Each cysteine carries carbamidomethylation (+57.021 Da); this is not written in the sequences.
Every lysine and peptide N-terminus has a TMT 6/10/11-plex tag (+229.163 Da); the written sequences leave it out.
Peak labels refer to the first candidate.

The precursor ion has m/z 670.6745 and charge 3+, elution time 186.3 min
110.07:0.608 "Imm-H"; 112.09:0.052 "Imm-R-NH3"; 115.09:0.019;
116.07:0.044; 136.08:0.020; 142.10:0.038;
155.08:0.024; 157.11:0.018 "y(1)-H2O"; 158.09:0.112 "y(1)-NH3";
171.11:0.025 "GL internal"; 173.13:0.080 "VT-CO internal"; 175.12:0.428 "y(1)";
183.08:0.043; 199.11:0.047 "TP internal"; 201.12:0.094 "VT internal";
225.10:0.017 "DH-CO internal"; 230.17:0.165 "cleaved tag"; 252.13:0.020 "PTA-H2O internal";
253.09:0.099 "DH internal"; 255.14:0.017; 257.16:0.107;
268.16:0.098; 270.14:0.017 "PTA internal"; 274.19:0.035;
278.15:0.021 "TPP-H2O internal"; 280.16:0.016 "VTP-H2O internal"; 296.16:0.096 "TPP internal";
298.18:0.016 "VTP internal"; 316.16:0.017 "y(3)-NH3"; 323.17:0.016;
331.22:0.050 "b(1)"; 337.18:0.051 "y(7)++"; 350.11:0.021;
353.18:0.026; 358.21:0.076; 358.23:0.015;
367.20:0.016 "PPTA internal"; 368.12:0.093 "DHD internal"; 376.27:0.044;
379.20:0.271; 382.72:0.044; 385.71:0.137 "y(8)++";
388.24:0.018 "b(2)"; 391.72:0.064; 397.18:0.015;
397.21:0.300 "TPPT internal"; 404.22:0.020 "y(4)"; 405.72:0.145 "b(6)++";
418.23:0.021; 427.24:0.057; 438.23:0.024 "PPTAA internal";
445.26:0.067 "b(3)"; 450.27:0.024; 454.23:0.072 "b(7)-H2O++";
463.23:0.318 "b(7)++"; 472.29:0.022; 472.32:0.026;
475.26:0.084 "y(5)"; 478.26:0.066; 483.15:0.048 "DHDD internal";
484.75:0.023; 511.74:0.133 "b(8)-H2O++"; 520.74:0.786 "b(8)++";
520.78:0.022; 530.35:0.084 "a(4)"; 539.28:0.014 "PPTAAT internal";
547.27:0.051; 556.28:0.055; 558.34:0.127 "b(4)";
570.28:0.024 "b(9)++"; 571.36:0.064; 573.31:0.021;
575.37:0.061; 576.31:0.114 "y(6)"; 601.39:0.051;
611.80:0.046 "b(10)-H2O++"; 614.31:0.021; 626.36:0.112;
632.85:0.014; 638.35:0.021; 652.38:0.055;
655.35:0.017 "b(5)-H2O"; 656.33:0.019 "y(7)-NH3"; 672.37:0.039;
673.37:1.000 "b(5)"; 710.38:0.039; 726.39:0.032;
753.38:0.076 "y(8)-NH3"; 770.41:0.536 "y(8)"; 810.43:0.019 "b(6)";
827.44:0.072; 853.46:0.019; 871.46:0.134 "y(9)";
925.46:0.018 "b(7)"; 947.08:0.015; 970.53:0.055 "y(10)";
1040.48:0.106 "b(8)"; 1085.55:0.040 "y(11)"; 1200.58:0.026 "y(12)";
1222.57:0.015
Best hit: TGGLDHDDVTPPTAATGR, very high
Formula: C81[13C]4H137N24[15N]O31; Calculated monoisotopic mass: 2009.0017 Da; Mass error: -0.0 ppm; Bonds covered: 15 of 17; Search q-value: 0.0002; Protein: Uncharacterized protein (CHLRE_02g084150v5, A0A2K3E0P6); Protein's organism: Chlamydomonas reinhardtii; Residues the ladder does not order: A15-G17

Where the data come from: organism=Chlamydomonas reinhardtii. The study asks how the kinase CDKL5 (LF5) is activated by LF2 and how its loss changes cilia in Chlamydomonas. Purified flagella from wild type and lf5 mutant cells, along with CDKL5 mutant and rescued strains, were compared by TMT-labelled proteomics and phosphoproteomics. Each run holds a TMT mix of several strains. Proteins were digested with trypsin. Frag. method: HCD.